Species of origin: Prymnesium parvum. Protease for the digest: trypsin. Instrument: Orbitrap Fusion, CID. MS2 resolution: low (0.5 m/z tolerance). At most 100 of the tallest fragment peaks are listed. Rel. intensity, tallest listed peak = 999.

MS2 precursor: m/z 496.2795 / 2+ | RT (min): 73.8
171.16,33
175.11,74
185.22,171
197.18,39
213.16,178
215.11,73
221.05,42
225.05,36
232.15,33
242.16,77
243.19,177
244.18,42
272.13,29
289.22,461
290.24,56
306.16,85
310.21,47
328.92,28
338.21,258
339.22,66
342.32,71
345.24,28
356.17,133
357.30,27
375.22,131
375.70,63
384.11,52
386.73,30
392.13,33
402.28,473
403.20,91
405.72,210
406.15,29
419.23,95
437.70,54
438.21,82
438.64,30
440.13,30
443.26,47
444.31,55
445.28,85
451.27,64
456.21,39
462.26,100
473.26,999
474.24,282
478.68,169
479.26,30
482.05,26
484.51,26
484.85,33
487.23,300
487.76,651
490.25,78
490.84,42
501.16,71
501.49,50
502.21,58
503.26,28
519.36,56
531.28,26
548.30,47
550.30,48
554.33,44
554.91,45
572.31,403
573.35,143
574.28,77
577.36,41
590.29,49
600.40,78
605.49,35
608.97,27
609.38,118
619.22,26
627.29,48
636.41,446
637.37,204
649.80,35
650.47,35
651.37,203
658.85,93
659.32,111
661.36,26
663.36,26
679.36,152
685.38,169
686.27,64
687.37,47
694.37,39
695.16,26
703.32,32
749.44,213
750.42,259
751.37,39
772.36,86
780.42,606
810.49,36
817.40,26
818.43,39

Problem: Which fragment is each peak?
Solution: 175.11 -> y1, 289.22 -> y2, 402.28 -> y3, 473.26 -> y4, 636.41 -> y5, 749.44 -> y6, 375.22 -> y6²⁺, 243.19 -> b2, 356.17 -> b3, 519.36 -> b4, 590.29 -> b5, 817.40 -> b7, 272.13 -> y2-NH3, 338.21 -> b3-H2O, 572.31 -> b5-H2O, 685.38 -> b6-H2O, 487.76 -> precursor-H2O²⁺, 357.30 -> b3 M+1, 403.20 -> y3 M+1, 474.24 -> y4 M+1, 573.35 -> b5-H2O M+1, 637.37 -> y5 M+1, 686.27 -> b6-H2O M+1

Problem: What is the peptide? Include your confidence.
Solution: ELLYALNR
Probability correct: 0.99